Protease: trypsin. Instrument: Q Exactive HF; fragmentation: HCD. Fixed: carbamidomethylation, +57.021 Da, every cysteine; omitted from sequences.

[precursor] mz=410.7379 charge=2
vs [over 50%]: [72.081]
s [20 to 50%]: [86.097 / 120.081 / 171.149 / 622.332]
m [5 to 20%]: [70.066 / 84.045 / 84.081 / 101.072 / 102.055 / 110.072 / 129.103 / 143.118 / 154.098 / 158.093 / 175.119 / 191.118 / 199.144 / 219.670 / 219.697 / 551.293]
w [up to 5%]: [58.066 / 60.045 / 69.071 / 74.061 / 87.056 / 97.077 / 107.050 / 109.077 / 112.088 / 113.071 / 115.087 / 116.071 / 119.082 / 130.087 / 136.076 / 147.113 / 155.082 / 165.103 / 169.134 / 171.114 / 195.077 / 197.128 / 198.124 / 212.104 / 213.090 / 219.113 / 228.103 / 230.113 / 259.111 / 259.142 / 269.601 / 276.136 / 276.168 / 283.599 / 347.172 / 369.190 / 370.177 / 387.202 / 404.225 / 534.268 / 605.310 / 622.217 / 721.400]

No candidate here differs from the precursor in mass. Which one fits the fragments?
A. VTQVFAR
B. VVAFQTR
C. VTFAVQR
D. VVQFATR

Best fit: B
Per candidate, the matched b and y ions number 2 for A, 7 for B, 2 for C and 5 for D.

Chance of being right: 99%
Peaks accounted for:
72.081	imm(V)
74.061	imm(T)
84.045	imm(Q-NH3)
101.072	imm(Q)
112.088	imm(R-NH3)
120.081	imm(F)
143.118	VA-CO internal
158.093	y1-NH3
171.114	VA internal
171.149	a2
175.119	y1
191.118	AF-CO internal
199.144	b2
212.104	QT-H2O internal
219.113	AF internal
230.113	QT internal
259.142	y2-NH3
276.136	FQ internal
276.168	y2
347.172	AFQ internal
387.202	y3-NH3
404.225	y3
534.268	y4-NH3
551.293	y4
605.310	y5-NH3
622.332	y5
721.400	y6